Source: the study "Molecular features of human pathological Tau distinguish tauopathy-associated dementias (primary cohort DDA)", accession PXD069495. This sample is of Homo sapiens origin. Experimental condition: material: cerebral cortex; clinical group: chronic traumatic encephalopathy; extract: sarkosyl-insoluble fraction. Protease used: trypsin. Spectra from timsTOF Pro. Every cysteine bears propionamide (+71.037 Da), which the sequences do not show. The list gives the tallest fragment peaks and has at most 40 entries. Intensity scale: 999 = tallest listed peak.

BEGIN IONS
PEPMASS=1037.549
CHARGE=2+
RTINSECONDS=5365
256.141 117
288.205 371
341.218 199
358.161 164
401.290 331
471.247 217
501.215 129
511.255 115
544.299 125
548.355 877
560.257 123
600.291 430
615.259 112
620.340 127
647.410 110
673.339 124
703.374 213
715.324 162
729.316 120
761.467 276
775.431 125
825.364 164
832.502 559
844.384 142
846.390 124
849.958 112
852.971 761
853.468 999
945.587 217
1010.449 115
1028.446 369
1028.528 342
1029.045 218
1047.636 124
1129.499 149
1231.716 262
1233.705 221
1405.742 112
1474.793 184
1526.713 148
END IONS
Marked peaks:
548.355	y4
832.502	y7
600.291	b5
288.205	y2
1028.446	b9
1028.528	precursor-H2O 2+
401.290	y3
761.467	y6
1231.716	y11
1029.045	precursor-NH3 2+
471.247	b4
945.587	y8
1474.793	y13
358.161	b3
825.364	b7-H2O
715.324	b6
1129.499	b10
1526.713	b14
1010.449	b9-H2O
849.958	y15-H2O 2+
Hits:
* VEELEDQGQTLANVFILR	firm
Modifications: none; Theoretical neutral mass: 2073.0742 Da; Bond coverage: 12 of 17; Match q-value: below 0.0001; From protein: Ephexin-1 (NGEF, Q8N5V2); Position in protein: 550-567